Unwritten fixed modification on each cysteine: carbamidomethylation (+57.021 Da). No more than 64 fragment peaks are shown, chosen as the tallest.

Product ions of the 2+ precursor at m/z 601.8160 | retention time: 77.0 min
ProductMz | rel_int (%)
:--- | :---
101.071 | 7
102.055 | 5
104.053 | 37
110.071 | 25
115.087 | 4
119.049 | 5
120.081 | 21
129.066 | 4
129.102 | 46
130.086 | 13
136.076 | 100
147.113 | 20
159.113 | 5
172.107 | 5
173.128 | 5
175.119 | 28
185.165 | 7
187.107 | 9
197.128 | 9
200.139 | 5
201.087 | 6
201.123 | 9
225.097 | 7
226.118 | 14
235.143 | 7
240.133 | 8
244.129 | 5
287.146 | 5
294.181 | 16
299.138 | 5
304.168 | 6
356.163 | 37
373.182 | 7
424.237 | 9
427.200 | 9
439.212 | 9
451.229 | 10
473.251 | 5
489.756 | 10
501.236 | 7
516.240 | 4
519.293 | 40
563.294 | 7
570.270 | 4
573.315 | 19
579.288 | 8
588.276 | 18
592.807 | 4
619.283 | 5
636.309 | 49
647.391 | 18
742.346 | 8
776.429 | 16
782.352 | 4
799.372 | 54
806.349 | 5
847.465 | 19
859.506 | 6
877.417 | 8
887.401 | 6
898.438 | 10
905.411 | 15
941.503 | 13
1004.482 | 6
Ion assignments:
- 147.113: y1 +K
- 294.181: y2 +F
- 519.293: y4 +PQ
- 647.391: y5 +K
- 776.429: y6 +E
- 847.465: y7 +A
- 424.237: y7²⁺
- 489.756: y8²⁺ +M
- 356.163: b3 +[-17.0265]-QLM
- 427.200: b4 +A
- 129.102: y1-H2O
- 130.086: y1-NH3
- 197.128: a2
- 592.807: precursor-H2O²⁺
- 101.071: imm Q
- 102.055: imm E
- 104.053: imm M
- 120.081: imm F
Putative IDs:
1. [-17.0265]-QLMAEKPQFK - 99%
Theoretical neutral mass: 1201.6165 Da | Error: +0.8 ppm | Protein: Spectrin beta chain, erythrocytic (Sptb, P15508) | Protein positions: 1330-1339 | Species: Mus musculus | Neutral mass: 1201.617 Da
Probably co-isolated: VTYHSPGYVYGQFER/3 at m/z 601.62, with y1 175.119, b2 201.123, y3 451.229, y4 579.288, b5 588.276, y5 636.309, b7 742.346, y6 799.372, y7 898.438, b8 905.411, b9 1004.482

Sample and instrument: The sample analysed here came from Mus musculus. Experimental condition: genotype: wild type; material: lung; extract: integral membrane fraction (carbonate-extracted); time: adult. Proteolytic enzyme: trypsin.